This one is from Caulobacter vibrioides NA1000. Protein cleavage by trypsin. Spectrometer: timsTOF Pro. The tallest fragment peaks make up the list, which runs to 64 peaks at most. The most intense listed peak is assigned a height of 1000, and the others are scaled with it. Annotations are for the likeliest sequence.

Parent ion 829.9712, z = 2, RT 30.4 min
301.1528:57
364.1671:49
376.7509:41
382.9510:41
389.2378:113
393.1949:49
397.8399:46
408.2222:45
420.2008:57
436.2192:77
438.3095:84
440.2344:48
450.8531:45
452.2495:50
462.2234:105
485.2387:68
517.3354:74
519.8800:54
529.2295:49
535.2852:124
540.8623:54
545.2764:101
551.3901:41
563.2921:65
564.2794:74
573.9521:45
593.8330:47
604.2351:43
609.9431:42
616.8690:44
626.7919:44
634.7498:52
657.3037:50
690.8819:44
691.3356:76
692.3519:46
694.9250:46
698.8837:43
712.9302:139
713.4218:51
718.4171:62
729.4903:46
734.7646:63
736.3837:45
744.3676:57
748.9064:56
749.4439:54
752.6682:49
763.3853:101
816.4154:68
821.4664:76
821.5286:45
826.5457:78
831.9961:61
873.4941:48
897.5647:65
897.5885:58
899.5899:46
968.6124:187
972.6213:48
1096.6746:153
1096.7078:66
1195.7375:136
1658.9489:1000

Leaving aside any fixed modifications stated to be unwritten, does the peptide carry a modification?
The answer is no.

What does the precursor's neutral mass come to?
The expression (m/z − 1.00728) × 2 evaluates to 1657.928 Da.

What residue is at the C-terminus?
K = lysine.

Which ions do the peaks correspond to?
y_3 +IEK = 389.2378, y_4 +K = 517.3354, y_6 +LV = 729.4903, y_7 +P = 826.5457, y_8 +A = 897.5885, y_9 +A = 968.6124, y_10 +Q = 1096.6746, y_11 +V = 1195.7375, y_13²⁺ +QT = 712.9302, b_5 = 563.2921, b_6 +Q = 691.3356, b_5-H2O = 545.2764, b_7-H2O = 744.3676, a_5 = 535.2852, precursor-NH3²⁺ = 821.4664, precursor = 1658.9489, AQT internal = 301.1528, PLVK internal = 438.3095, PLVKI internal = 551.3901

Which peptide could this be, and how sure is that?
* YAQTVQAAPLVKIEK - 90%

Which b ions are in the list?
b5 and b6.